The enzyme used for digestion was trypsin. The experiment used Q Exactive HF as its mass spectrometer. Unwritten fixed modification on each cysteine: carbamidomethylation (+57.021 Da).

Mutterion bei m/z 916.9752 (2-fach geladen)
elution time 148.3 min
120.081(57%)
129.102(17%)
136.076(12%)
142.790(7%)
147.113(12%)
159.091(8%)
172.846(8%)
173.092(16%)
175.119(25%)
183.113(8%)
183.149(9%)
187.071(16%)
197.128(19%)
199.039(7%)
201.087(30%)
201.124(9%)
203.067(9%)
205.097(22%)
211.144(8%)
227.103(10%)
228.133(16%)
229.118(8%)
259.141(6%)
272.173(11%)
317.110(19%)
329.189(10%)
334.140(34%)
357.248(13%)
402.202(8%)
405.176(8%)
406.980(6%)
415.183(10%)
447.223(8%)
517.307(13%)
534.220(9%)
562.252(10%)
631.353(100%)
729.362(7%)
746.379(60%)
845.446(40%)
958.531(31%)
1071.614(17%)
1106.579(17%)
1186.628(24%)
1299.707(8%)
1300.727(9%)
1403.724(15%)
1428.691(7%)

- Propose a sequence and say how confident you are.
  AEFGEIDILVN(deam)NAGITR
Chance of being right: 90%
Not ruled out: AEFGEIDILVNN(deam)AGITR, probability 5%

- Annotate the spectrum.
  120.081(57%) immonium F
129.102(17%) ?
136.076(12%) ?
142.790(7%) ?
147.113(12%) ?
159.091(8%) ?
172.846(8%) ?
173.092(16%) a2
175.119(25%) y1
183.113(8%) ?
183.149(9%) ?
187.071(16%) int GE
197.128(19%) ?
199.039(7%) ?
201.087(30%) b2
201.124(9%) int ID-CO
203.067(9%) ?
205.097(22%) int FG
211.144(8%) ?
227.103(10%) ?
228.133(16%) ?
229.118(8%) int ID
259.141(6%) y2-NH3
272.173(11%) ?
317.110(19%) ?
329.189(10%) ?
334.140(34%) int EFG
357.248(13%) ?
402.202(8%) ?
405.176(8%) b4
406.980(6%) ?
415.183(10%) int GEID
447.223(8%) int FGEI
517.307(13%) y5
534.220(9%) b5
562.252(10%) ?
631.353(100%) y6
729.362(7%) ?
746.379(60%) y7
845.446(40%) y8
958.531(31%) y9
1071.614(17%) y10
1106.579(17%) ?
1186.628(24%) ?
1299.707(8%) ?
1300.727(9%) ?
1403.724(15%) ?
1428.691(7%) ?